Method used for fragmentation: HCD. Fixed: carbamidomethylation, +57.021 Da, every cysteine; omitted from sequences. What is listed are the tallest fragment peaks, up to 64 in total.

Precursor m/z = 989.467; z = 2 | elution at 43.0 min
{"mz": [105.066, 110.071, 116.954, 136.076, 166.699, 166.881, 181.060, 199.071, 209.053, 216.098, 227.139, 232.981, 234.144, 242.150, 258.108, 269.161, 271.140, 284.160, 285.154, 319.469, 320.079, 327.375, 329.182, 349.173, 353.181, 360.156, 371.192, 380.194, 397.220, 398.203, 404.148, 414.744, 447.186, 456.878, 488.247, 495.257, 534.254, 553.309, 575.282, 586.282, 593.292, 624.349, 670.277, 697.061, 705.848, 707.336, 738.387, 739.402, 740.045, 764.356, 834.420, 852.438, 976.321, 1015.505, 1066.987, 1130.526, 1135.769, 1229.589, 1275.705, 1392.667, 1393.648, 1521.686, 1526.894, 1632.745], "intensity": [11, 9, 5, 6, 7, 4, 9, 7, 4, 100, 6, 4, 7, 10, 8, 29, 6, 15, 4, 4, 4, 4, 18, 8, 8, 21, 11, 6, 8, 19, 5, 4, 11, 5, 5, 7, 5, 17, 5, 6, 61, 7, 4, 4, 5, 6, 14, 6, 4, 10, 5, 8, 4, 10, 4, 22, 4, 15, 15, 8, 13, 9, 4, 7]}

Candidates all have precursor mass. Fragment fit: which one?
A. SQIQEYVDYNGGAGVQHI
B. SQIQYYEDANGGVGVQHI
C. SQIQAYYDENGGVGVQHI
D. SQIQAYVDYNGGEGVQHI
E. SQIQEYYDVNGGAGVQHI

Answer: A

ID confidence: 99%
Annotation:
  110.07 immonium H
  136.08 immonium Y
  199.07 b2-NH3
  216.10 b2
  242.15 internal QI
  258.11 internal QE
  269.16 y2
  285.15 internal GVQ
  329.18 b3
  353.18 internal IQE-H2O
  371.19 internal IQE
  380.19 y3-NH3
  397.22 y3
  534.25 internal IQEY
  553.31 y5
  586.28 b5
  624.35 y6
  738.39 y8
  852.44 y9
  1015.51 y10
  1130.53 y11
  1229.59 y12
  1392.67 y13
  1521.69 y14
  1632.75 y15-NH3